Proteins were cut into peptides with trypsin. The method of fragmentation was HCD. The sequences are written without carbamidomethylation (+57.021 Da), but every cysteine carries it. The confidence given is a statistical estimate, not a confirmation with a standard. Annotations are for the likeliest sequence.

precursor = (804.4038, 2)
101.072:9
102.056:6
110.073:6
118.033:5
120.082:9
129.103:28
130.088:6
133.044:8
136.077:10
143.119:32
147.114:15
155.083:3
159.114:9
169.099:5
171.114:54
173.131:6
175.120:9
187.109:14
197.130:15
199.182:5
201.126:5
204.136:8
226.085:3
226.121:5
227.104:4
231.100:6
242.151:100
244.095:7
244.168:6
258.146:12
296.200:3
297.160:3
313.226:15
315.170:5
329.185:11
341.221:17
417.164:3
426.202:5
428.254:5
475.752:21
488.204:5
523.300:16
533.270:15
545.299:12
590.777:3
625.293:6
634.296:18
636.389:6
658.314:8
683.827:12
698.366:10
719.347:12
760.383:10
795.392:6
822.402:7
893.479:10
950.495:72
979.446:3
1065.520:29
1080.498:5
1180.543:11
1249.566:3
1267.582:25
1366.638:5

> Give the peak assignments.
mz,ion
147.11,y1 +K
523.30,y4 +GYR
636.39,y5 +L
893.48,y7 +PC
950.50,y8 +G
475.75,y8²⁺
1065.52,y9 +N[+0.9840]
533.27,y9²⁺
1180.54,y10 +D
590.78,y10²⁺
1267.58,y11 +S
634.30,y11²⁺
1366.64,y12 +V
683.83,y12²⁺
719.35,y13²⁺ +A
171.11,b2 +GL
242.15,b3 +A
341.22,b4 +V
428.25,b5 +S
658.31,b7 +DN[+0.9840]
129.10,y1-H2O
130.09,y1-NH3
1249.57,y11-H2O
625.29,y11-H2O²⁺
143.12,a2
313.23,a4
795.39,p-H2O²⁺
155.08,int GP
159.11,int VS-CO
169.10,int VS-H2O
187.11,int VS
258.15,int AVS
417.16,int VSDN[+0.9840]
133.04,imm(C(cam))
136.08,imm(Y)

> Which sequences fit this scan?
GLAVSDN[+0.9840]GPCLGYRK
Posterior probability: 99%